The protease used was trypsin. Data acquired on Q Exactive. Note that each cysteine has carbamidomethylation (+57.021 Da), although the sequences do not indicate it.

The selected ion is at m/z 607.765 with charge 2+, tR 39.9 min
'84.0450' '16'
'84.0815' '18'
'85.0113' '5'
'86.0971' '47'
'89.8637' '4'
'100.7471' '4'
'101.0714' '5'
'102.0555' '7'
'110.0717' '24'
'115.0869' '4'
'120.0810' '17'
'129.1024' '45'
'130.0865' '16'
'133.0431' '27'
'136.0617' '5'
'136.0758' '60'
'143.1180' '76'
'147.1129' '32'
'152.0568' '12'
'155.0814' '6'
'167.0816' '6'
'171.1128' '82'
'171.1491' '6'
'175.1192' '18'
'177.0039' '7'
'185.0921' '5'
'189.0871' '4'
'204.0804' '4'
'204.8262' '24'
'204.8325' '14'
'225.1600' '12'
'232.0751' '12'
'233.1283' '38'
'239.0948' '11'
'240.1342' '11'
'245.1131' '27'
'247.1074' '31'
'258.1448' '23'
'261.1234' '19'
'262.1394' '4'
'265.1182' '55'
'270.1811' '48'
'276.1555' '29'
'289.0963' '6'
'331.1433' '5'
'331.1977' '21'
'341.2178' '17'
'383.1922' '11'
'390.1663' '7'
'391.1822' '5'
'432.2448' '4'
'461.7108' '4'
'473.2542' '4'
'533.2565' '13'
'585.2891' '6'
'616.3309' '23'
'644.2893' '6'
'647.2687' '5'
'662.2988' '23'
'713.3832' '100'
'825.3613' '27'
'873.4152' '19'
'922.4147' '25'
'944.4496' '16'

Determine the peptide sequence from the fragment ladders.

A precursor at m/z 607.765 with charge 2+ means a neutral mass of 1213.515 Da.

Starting from water plus a proton (19.018), the y series reads from the C-terminus:
y1 147.1129: +128.0951 = K
y2 276.1555: +129.0426 = E
y3 391.1822: +115.0267 = D
y5 533.2565: +142.0743 = a gap consistent with A + A
y6 662.2988: +129.0423 = E
y7 825.3613: +163.0625 = Y
y8 922.4147: +97.0534 = P
Spacing between the final y ion and MH+: 292.11 = a gap (could be E + Y, in either order)

From these steps alone: [gap 292.11]PYE[gap 142.0743]DEK.

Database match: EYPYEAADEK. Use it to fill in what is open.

EY accounts for the 292.11 gap (calc. 292.106).
AA accounts for the 142.0743 gap (calc. 142.074).
Whole peptide: calculated 1213.514 Da, measured 1213.515.

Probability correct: 0.99
Interpreted peaks: 84.0450 is imm E-H2O | 84.0815 is imm K-NH3 | 102.0555 is a1 | 129.1024 is y1-H2O | 130.0865 is y1-NH3 | 136.0758 is imm Y | 147.1129 is y1 | 258.1448 is y2-H2O | 265.1182 is a2 | 276.1555 is y2 | 390.1663 is b3 | 391.1822 is y3 | 461.7108 is y8^2 | 533.2565 is y5 | 644.2893 is y6-H2O | 647.2687 is int(PYEAAD) | 662.2988 is y6 | 825.3613 is y7 | 922.4147 is y8